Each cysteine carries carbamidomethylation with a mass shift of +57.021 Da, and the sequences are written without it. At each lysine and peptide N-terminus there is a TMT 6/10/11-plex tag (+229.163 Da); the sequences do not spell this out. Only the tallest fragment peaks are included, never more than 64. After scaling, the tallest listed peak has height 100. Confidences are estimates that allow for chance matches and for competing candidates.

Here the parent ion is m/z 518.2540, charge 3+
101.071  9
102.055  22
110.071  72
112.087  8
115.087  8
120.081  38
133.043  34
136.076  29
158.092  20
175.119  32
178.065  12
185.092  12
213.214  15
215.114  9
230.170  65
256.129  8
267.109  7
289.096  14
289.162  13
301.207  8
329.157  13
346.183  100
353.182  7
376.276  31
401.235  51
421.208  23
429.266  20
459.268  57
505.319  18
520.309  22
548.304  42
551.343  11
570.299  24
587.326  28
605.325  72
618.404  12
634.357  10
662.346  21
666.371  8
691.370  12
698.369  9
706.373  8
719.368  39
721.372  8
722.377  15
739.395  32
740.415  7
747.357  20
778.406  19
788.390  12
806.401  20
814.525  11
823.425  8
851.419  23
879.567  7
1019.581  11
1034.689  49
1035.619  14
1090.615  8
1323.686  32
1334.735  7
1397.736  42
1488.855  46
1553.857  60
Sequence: GGGFGGGSCQLGGGR, near certain
PTMs: only the fixed ones; Chemical formula: C60[13C]4H102N21[15N]O21S; Theoretical neutral mass: 1551.7415 Da; Precursor mass error: -0.9 ppm; Share of listed intensity explained: 52%; Bonds covered: 11 of 14; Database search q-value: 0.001; Neutral mass: 1551.740 Da; Specificity: one end was not made by the enzyme; Residues the ladder does not order: G1-G3
Matched peaks:
imm Q	101.071
imm R-17	112.087
imm F	120.081
imm C(cam)	133.043
y1-17	158.092
y1	175.119
y2-17	215.114
intact tag	230.170
internal CQ	289.096
y3	289.162
y4-17	329.157
y4	346.183
b3	401.235
y5	459.268
a4	520.309
b4	548.304
y6-17	570.299
y6	587.326
b5	605.325
b6	662.346
a7	691.370
b7	719.368
y7	747.357
a8	778.406
b8-18	788.390
b8	806.401

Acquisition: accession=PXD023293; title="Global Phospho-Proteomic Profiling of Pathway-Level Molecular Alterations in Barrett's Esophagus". This sample is of Homo sapiens origin. Cleaved with trypsin. Instrument = Q Exactive HF-X. Multiply charged fragments may be listed at their singly charged m/z, since the data were charge-deconvoluted.